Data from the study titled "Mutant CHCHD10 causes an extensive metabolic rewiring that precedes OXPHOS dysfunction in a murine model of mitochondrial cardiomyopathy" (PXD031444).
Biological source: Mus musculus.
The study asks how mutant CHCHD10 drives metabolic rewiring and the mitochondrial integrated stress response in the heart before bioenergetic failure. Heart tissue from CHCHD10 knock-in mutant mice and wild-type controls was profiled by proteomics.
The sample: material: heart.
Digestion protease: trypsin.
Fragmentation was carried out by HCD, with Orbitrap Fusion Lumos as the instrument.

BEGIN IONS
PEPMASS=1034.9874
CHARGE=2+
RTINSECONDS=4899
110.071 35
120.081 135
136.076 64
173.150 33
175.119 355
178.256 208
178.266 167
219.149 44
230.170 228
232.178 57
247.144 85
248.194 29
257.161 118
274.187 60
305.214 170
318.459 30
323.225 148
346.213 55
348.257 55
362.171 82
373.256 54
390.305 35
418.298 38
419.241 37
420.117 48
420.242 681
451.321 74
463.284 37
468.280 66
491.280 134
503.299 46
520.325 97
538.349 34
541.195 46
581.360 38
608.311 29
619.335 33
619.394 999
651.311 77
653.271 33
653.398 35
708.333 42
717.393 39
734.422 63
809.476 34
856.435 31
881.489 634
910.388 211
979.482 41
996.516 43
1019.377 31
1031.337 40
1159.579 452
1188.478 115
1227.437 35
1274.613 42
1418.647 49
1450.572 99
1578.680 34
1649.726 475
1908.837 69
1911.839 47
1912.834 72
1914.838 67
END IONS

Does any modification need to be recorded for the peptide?
Yes, specifically a TMTpro tag on the N-terminus, deamidation on N1 and carbamidomethylation on C3.

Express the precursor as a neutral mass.
The m/z less the proton mass (1.00728), all multiplied by 2, is 2067.960 Da.

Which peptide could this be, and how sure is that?
(+304.21)-N(+0.98)AC(+57.02)GSDYDFDVFVVR
Match confidence: very strong, 99%

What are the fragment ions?
175.12 y1 +R, 274.19 y2 +V, 373.26 y3 +V, 520.33 y4 +F, 619.39 y5 +V, 734.42 y6 +D, 881.49 y7 +F, 996.52 y8 +D, 1159.58 y9 +Y, 1274.61 y10 +D, 1418.65 y12 +GS, 1578.68 y13 +C(+57.02), 1649.73 y14 +A, 420.24 b1 +(+304.21)-N(+0.98), 491.28 b2 +A, 651.31 b3 +C(+57.02), 708.33 b4 +G, 910.39 b6 +SD, 1188.48 b8 +YD, 1450.57 b10 +FD, 257.16 y2-NH3, 503.30 y4-NH3, 717.39 y6-NH3, 979.48 y8-NH3, 463.28 a2, 219.15 VF-CO internal, 247.14 VF internal, 346.21 VFV internal, 362.17 FDV internal, 420.12 C(+57.02)GSD internal, 541.20 DYDF internal, 120.08 immonium F, 136.08 immonium Y, 305.21 intact tag

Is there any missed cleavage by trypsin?
The peptide contains none.

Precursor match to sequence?
Theoretical m/z 1034.9839; mass error +3.4 ppm.

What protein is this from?
NADH dehydrogenase [ubiquinone] flavoprotein 1, mitochondrial (Ndufv1, Q91YT0), residues 185 to 199.